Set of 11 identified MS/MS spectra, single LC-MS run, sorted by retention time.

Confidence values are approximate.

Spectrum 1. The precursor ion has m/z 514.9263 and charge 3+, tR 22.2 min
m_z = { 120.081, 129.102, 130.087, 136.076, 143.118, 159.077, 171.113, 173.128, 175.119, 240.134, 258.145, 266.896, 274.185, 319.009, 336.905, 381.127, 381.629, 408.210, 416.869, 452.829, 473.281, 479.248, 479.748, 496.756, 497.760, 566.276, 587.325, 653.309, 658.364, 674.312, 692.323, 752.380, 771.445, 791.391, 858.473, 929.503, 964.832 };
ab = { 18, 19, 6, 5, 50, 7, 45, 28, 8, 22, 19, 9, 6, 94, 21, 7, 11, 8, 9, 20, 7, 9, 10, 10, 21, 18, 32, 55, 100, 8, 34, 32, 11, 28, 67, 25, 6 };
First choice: KEEASFVVSSASSSK
Confidence in the match: 99%
Fragment matches: 653.309 is y7 | 692.323 is b6 | 752.380 is y8 | 791.391 is b7 | 240.134 is b2-H2O | 258.145 is b2 | 129.102 is y1-H2O | 120.081 is imm. F | 566.276 is y6 | 479.248 is y5 | 674.312 is b6-H2O | 408.210 is y4 | 130.087 is y1-NH3

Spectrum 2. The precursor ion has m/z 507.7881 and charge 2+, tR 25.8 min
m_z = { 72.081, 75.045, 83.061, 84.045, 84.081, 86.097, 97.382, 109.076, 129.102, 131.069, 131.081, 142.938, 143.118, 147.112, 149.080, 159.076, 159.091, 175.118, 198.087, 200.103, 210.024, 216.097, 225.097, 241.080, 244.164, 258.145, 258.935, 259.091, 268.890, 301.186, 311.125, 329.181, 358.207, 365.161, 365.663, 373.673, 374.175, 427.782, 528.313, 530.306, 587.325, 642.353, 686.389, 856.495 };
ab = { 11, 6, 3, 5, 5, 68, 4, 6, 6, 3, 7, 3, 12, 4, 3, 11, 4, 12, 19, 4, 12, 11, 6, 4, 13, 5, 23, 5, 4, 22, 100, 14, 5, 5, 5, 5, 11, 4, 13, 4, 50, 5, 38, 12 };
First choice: ASGLVGNQLR
Confidence in the match: 99%
Fragment matches: 86.097 is imm. L/I | 587.325 is y5 | 686.389 is y6 | 301.186 is a4 | 198.087 is b3-H2O | 329.181 is b4 | 175.118 is y1 | 856.495 is y8 | 216.097 is b3 | 72.081 is imm. V | 159.076 is b2 | 131.081 is a2 | 84.045 is imm. Q-NH3 | 258.145 is internal SGL | 530.306 is y4

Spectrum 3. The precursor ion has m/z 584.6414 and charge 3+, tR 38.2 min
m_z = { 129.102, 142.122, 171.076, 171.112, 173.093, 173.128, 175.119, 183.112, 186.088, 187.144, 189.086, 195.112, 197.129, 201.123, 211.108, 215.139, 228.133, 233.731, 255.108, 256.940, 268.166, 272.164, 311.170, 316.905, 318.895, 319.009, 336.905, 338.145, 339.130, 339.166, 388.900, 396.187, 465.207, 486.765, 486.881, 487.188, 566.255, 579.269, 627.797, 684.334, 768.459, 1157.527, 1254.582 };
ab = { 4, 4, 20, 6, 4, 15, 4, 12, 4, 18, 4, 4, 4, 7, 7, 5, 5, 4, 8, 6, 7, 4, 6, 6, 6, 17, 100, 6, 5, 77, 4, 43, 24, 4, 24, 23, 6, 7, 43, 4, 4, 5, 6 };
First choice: ITAVLPPQQTHFEDR
Confidence in the match: 90%
Fragment matches: 627.797 is y10++ | 187.144 is a2 | 268.166 is b3-H2O | 579.269 is y9++ | 1254.582 is y10 | 566.255 is y4 | 215.139 is b2 | 1157.527 is y9 | 684.334 is y11++ | 175.119 is y1 | 197.129 is b2-H2O

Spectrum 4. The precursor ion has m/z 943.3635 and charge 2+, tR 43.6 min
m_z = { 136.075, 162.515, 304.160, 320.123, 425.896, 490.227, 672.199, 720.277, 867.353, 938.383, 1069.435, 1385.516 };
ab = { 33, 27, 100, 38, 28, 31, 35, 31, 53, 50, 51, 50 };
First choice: YSSYSNDMAFDDADER
Confidence in the match: 90%
Fragment matches: 304.160 is y2 | 867.353 is y7 | 1069.435 is y9 | 938.383 is y8 | 1385.516 is y12 | 320.123 is b3-H2O | 136.075 is imm. Y | 490.227 is y4 | 720.277 is y6

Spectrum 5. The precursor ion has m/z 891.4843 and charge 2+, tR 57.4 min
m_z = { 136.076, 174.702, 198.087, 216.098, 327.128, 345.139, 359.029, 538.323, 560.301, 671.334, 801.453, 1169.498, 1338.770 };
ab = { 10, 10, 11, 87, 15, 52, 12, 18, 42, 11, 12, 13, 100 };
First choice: NTEVPVDIIIQPSAASK
Confidence in the match: 90%
Fragment matches: 1338.770 is y13 | 216.098 is b2 | 345.139 is b3 | 560.301 is y6 | 538.323 is internal PVDII | 327.128 is b3-H2O | 801.453 is y8 | 198.087 is b2-H2O | 671.334 is y7-NH3

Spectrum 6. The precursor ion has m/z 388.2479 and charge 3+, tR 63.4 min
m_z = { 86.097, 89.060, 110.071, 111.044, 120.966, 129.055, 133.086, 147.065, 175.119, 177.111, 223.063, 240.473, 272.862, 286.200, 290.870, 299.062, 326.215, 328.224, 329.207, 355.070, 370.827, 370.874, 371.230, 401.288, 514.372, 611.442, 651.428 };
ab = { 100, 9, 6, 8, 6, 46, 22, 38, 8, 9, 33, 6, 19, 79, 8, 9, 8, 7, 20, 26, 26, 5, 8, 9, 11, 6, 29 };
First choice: LGDILHIILR
Confidence in the match: 90%
Fragment matches: 86.097 is imm. L/I | 651.428 is y5 | 514.372 is y4 | 401.288 is y3 | 175.119 is y1 | 326.215 is y5++ | 110.071 is imm. H

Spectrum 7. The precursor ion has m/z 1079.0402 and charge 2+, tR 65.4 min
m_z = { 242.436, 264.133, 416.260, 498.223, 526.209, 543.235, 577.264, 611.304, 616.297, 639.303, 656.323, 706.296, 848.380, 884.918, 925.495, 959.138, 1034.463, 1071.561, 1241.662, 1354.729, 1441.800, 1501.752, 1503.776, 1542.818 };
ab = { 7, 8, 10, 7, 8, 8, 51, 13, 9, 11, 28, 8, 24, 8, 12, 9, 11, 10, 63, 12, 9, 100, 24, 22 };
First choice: LGEENLPGLSISVAAEPMDSK
Confidence in the match: 90%
Fragment matches: 1501.752 is y15 | 577.264 is y5 | 656.323 is b6 | 848.380 is y8 | 639.303 is b6-NH3 | 543.235 is b5 | 526.209 is b5-NH3

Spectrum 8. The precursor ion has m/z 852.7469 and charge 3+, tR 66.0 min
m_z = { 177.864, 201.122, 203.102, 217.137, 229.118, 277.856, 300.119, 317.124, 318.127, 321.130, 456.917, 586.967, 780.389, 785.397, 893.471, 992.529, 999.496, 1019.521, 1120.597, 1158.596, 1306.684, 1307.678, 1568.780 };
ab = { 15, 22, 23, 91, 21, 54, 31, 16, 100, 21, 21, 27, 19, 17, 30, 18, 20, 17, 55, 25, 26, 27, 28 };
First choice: TTDLEAEDIDFSVQVIDQDKFK
Confidence in the match: 90%
Fragment matches: 318.127 is b3 | 1120.597 is y9 | 300.119 is b3-H2O | 893.471 is y7 | 1568.780 is y13 | 1307.678 is y11 13C | 1306.684 is y11 | 203.102 is b2 | 201.122 is internal DL-CO | 229.118 is internal DL | 780.389 is y6 | 992.529 is y8

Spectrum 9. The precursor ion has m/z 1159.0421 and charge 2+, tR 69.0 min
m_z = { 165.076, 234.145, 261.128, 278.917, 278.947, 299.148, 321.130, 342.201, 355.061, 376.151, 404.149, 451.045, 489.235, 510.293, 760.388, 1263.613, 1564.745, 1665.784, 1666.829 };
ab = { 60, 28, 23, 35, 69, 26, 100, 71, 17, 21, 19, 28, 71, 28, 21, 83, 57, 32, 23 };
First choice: LDIM[Oxidation]YTDSVSESSLSYYLSK
Confidence in the match: 90%
Fragment matches: 1263.613 is y11 | 489.235 is b4 | 342.201 is b3 | 1564.745 is y14 | 1665.784 is y15 | 234.145 is y2 | 510.293 is y4 | 261.128 is internal IM[Oxidation] | 760.388 is y6 | 376.151 is internal DIM[Oxidation]

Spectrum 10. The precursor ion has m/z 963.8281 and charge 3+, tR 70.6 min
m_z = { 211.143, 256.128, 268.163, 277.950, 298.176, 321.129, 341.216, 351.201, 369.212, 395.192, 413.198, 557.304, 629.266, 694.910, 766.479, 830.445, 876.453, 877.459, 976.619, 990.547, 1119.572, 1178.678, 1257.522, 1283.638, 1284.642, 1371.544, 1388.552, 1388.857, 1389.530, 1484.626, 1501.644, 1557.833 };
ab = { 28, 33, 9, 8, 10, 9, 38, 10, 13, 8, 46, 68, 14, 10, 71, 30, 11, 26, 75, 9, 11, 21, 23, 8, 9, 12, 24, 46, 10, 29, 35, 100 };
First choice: QLNNQHEMDFMIPLSDPLPPQVVVK
Confidence in the match: 90%
Fragment matches: 976.619 is y9 | 766.479 is y7 | 413.198 is internal PLSD | 1501.644 is b12 | 1484.626 is b12-NH3 | 1388.552 is b11 | 1257.522 is b10 | 1178.678 is y11 | 629.266 is b10++ | 1371.544 is b11-NH3 | 694.910 is y13++ | 298.176 is internal PLS

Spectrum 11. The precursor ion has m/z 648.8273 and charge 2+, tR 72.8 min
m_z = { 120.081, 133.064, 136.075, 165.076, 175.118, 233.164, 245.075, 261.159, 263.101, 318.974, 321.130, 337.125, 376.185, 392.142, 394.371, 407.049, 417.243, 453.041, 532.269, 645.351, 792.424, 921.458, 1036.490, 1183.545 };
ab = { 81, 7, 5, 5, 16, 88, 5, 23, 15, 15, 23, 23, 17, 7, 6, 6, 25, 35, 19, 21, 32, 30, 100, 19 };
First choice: LFDEFLDLER
Confidence in the match: 99%
Fragment matches: 1036.490 is y8 | 233.164 is a2 | 120.081 is imm. F | 792.424 is y6 | 921.458 is y7 | 417.243 is y3 | 261.159 is b2 | 645.351 is y5 | 1183.545 is y9 | 532.269 is y4 | 376.185 is b3 | 175.118 is y1 | 263.101 is internal FD | 392.142 is internal FDE | 245.075 is internal DE

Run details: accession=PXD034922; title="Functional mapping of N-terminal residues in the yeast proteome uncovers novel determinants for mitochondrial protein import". The sample comes from Saccharomyces cerevisiae. Sample details: strain: BY4741; material: cells; genotype: NAT3-protein A tagged; treatment: bait Nat3p (NatB); extract: IgG affinity purification of translating ribosomes (sel-TRAP). Proteolysis was carried out with trypsin. Acquisition: HCD on Q Exactive.